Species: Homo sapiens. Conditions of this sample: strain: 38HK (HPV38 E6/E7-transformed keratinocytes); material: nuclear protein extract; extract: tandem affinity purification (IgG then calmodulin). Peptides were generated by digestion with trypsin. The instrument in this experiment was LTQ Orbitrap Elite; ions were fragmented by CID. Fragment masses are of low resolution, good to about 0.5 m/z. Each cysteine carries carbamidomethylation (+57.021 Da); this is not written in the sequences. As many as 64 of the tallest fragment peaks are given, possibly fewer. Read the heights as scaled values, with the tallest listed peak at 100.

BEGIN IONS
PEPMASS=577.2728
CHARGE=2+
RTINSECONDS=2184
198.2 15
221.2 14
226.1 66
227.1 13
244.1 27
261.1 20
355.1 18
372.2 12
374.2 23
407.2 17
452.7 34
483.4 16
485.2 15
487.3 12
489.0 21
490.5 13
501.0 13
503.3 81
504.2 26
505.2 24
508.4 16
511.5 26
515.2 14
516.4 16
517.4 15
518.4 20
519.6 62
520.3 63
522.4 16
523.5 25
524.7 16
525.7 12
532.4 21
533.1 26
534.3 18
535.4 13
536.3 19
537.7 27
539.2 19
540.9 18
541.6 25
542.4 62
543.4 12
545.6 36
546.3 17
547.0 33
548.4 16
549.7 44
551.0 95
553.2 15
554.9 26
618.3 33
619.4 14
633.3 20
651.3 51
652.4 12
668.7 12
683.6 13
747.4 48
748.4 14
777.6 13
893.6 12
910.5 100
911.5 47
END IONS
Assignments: 910.5: y7; 503.3: y4; 226.1: b2-H2O; 520.3: y8++; 651.3: b5; 747.4: y6; 911.5: y7 isotope; 618.3: y5; 244.1: b2; 504.2: y4 isotope; 374.2: y3; 261.1: y2; 633.3: b5-H2O; 536.3: b4; 407.2: b3; 485.2: y4-H2O; 619.4: y5 isotope; 748.4: y6 isotope; 652.4: b5 isotope
Candidate: N(+0.98)KYEDEINK
Conf.: strong
Chemical formula: C49H76N12O20; Calculated mass: 1152.5299 Da; Error: +1.0 ppm; Intensity explained: 41%; Measured neutral mass: 1152.531 Da; Stretches of unproven order: N8-K9